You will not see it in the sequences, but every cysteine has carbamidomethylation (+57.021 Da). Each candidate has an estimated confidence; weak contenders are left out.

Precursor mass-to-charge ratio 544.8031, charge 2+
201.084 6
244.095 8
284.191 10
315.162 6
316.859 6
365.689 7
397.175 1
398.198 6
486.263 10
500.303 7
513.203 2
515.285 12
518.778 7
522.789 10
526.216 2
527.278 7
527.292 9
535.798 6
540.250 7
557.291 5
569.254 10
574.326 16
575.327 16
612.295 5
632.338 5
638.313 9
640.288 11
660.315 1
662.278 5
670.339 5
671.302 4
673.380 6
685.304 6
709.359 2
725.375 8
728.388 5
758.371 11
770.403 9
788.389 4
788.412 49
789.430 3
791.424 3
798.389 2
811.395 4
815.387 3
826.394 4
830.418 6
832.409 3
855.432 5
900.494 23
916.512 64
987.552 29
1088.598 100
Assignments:
574.326,y5
673.380,y6
788.412,y7
916.512,y8
987.552,y9
515.285,b5
315.162,b6^2
758.371,b7
557.291,y5-NH3
770.403,y7-H2O
398.198,b4-H2O
612.295,b6-NH3
811.395,b8-H2O
535.798,parent-H2O^2
1088.598,parent
244.095,int(NE)
Candidate: TAKDVNEALK
Confidence: 99%
Monoisotopic mass: 1087.5873 Da | Mass error: +4.0 ppm | Explained intensity: 59% | Protein match: Late embryogenesis abundant protein (SAMN05444388_101126, A0A1M6RQP1) | Position in protein: 122-131 | Measured neutral mass: 1087.592 Da | Order taken from the database: A8-K10

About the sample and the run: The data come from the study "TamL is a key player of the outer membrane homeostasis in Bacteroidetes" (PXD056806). The specimen is from Flavobacterium johnsoniae. Protease for the digest: trypsin. These spectra were measured on timsTOF Pro.